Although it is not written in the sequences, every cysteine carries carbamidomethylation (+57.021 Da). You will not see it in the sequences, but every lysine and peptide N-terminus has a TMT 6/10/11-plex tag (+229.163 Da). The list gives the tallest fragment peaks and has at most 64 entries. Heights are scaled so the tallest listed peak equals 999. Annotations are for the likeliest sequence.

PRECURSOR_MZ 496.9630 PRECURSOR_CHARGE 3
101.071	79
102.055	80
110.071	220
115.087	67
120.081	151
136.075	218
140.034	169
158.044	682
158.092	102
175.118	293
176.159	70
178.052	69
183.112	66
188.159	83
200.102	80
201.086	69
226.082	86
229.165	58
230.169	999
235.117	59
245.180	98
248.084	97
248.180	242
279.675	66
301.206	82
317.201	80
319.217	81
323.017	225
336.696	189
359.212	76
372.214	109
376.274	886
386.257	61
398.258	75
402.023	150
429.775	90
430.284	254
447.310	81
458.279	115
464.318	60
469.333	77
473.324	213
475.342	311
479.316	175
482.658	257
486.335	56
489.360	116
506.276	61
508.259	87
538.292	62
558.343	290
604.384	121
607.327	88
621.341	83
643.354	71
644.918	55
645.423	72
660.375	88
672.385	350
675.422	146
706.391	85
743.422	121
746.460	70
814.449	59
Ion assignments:
| m/z | ion |
|---|---|
| 101.07 | immonium Q |
| 102.06 | immonium E |
| 230.17 | intact tag |
| 317.20 | b1+ |
| 376.27 | y1+ |
| 430.28 | b2+ |
| 475.34 | y2+ |
| 558.34 | b3+ |
| 604.38 | y3+ |
| 672.39 | b4+ |
| 675.42 | y4+ |
| 743.42 | b5+ |
| 746.46 | y5+ |
Top hit: SLQNAAAEVK
Confidence: very strong, 99%
Lower-ranked matches: none
Molecular formula: C59[13C]8H115N15[15N]2O20
Bond coverage: 9 of 9
Precursor neutral mass: 1487.867 Da
Order not shown by the fragments: none

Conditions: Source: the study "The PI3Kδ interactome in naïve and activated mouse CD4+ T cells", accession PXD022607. The sample was sourced from Mus musculus. Sample conditions: material: CD4+ T cell blasts; extract: streptavidin affinity purification; mixed: p110δ-AviTag vs control pull-down, unstimulated vs TCR-stimulated. The protease here was trypsin. Note that the data were acquired on Q Exactive Plus with HCD fragmentation.